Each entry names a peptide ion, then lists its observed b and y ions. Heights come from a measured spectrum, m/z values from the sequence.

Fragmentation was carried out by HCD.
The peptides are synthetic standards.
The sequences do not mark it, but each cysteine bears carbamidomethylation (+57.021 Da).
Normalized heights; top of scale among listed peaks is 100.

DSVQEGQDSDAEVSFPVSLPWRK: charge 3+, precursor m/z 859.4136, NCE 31
• 1630.859(2) y14
• 1515.832(6) y13
• 1444.795(7) y12
• 1315.752(14) y11
• 1261.481(2) b12
• 1216.684(42) y10
• 1138.053(9) y20^2+
• 1132.439(2) b11
• 1074.024(32) y19^2+
• 1009.503(42) y18^2+
• 982.583(100) y8
• 980.992(4) y17^2+
• 916.963(13) y16^2+
• 885.531(9) y7
• 859.449(53) y15^2+
• 815.933(4) y14^2+
• 786.462(33) y6
• 758.420(9) y13^2+
• 744.316(2) b7
• 722.901(2) y12^2+
• 699.430(12) y5
• 658.380(9) y11^2+
• 616.257(1) b6
• 608.846(5) y10^2+
• 586.346(74) y4
• 565.329(9) y9^2+
• 559.236(14) b5
• 491.795(39) y8^2+
• 489.293(3) y3
• 430.193(13) b4
• 393.735(3) y6^2+
• 350.219(1) y5^2+
• 303.214(4) y2
• 302.135(21) b3
• 293.677(2) y4^2+
• 203.066(26) b2
• 147.113(4) y1

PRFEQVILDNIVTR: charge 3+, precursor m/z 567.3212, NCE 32
• 1212.637(5) b10
• 1098.594(4) b9
• 1042.625(2) y9
• 983.567(3) b8
• 943.557(21) y8
• 870.483(36) b7
• 830.473(89) y7
• 757.399(100) b6
• 717.389(69) y6
• 663.364(1) b11^2+
• 658.331(70) b5
• 606.822(1) b10^2+
• 602.362(41) y5
• 549.801(3) b9^2+
• 530.272(11) b4
• 492.287(1) b8^2+
• 488.319(12) y4
• 435.745(3) b7^2+
• 415.740(1) y7^2+
• 401.230(1) b3
• 379.203(17) b6^2+
• 375.235(33) y3
• 329.669(35) b5^2+
• 276.167(9) y2
• 265.640(2) b4^2+
• 254.161(2) b2
• 175.119(8) y1

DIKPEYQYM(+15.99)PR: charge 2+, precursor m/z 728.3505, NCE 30
• 1227.583(3) y9
• 1099.488(100) y8
• 1002.435(5) y7
• 873.392(8) y6
• 746.372(1) b6
• 710.329(5) y5
• 670.837(7) y10^2+
• 614.295(35) y9^2+
• 583.309(1) b5
• 550.247(22) y8^2+
• 454.266(1) b4
• 419.207(1) y3
• 357.213(2) b3
• 272.172(3) y2
• 229.118(2) b2

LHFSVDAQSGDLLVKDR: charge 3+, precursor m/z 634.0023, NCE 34
• 1316.680(14) y12
• 1201.654(9) y11
• 1157.522(11) b11
• 1130.616(9) y10
• 1002.558(53) y9
• 915.526(27) y8
• 898.442(11) b8
• 858.504(21) y7
• 825.428(28) y15^2+
• 770.383(21) b7
• 751.894(10) y14^2+
• 743.477(20) y6
• 658.844(15) y12^2+
• 630.393(32) y5
• 601.330(9) y11^2+
• 584.319(16) b5
• 517.309(45) y4
• 485.251(10) b4
• 429.756(7) y7^2+
• 418.241(31) y3
• 398.219(36) b3
• 385.695(7) b7^2+
• 290.146(27) y2
• 251.150(100) b2
• 175.119(80) y1

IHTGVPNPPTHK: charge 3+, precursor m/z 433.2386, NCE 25
• 790.421(9) y7
• 719.383(19) b7
• 693.368(8) y6
• 605.341(2) b6
• 592.812(5) y11^2+
• 579.325(95) y5
• 524.283(3) y10^2+
• 508.288(100) b5
• 482.272(25) y4
• 445.248(1) y8^2+
• 409.219(9) b4
• 395.714(32) y7^2+
• 385.219(3) y3
• 360.195(3) b7^2+
• 352.198(6) b3
• 347.188(1) y6^2+
• 303.174(15) b6^2+
• 290.166(42) y5^2+
• 284.172(3) y2
• 251.150(25) b2
• 147.113(4) y1